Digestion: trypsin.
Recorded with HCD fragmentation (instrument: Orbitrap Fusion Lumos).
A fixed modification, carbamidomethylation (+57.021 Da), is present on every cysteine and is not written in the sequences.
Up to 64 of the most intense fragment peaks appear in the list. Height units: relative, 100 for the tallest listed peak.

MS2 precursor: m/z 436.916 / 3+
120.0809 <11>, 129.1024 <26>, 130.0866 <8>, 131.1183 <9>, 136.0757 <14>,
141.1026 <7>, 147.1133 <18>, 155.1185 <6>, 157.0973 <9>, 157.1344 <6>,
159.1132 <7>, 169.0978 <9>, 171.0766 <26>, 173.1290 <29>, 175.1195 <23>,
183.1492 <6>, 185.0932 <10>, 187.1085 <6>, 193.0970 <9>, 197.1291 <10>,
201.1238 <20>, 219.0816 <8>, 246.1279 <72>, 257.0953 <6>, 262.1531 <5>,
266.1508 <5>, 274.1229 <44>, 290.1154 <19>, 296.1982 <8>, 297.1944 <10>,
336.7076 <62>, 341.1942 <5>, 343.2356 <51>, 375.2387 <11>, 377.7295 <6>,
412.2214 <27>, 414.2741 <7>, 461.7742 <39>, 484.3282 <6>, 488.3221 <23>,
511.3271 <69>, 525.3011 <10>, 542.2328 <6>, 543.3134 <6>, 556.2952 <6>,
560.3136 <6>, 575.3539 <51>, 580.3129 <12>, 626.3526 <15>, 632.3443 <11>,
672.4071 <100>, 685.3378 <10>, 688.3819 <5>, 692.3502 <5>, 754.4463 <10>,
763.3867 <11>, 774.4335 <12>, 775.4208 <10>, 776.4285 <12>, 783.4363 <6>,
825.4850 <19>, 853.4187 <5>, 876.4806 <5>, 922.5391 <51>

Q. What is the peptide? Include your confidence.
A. ICLPAKDPAPVK, probability 99%

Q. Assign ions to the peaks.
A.
246.1279,a2
511.3271,y5
922.5391,y9
343.2356,y3
274.1229,b2
461.7742,y9^2
412.2214,int(PAKD)
129.1024,y1-18
825.4850,y8
147.1133,y1
626.3526,y6
580.3129,int(PAKDPA)
754.4463,y7
297.1944,int(PAK)
130.0866,y1-17
414.2741,y4
377.7295,y7^2
266.1508,int(PAP)

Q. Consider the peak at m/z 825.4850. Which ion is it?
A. That's y8 at m/z 825.4850, in other words the last 8 residues (AKDPAPVK), charge 1+.

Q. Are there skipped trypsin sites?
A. The enzyme failed to cut after K6, giving a count of 1.

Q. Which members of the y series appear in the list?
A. y1, y3, y4, y5, y6, y7, y8 and y9.

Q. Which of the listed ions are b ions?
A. b2.